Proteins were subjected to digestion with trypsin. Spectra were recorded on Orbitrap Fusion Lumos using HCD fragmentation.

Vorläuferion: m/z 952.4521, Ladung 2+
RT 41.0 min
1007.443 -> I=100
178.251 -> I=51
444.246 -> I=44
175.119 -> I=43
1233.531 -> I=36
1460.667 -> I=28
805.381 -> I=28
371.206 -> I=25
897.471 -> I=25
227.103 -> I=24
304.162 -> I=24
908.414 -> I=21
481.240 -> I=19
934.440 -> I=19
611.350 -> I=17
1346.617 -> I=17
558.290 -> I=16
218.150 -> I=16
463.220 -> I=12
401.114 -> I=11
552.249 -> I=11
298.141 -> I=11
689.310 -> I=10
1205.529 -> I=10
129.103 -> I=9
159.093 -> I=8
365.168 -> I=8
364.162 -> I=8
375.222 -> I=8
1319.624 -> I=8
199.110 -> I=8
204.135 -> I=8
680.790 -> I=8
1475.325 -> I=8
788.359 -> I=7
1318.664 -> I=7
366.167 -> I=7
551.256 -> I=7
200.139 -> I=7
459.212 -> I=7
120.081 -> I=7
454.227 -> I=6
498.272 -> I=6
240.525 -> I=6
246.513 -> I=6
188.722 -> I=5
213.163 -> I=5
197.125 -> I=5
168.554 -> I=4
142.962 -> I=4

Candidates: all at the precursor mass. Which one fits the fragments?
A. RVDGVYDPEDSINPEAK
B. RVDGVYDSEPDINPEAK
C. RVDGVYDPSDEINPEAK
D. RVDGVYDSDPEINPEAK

Answer: D, RVDGVYDSDPEINPEAK. Looking at matched b and y ions, we get 9 for A, 9 for B, 9 for C and 11 for D.

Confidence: 99%
Peak labels:
ion	m/z
y2 +AK	218.150
y4 +PE	444.246
y5 +N	558.290
y8 +PEI	897.471
y12^2	689.310
b3 +RVD	371.206
b7	805.381
b9 +SD	1007.443
b11 +PE	1233.531
b12 +I	1346.617
b13 +N	1460.667
y1-18	129.103
y2-18	200.139
y12-17^2	680.790
b7-17	788.359
internal PE-28	199.110
internal PE	227.103
internal PEA	298.141
internal PEIN	454.227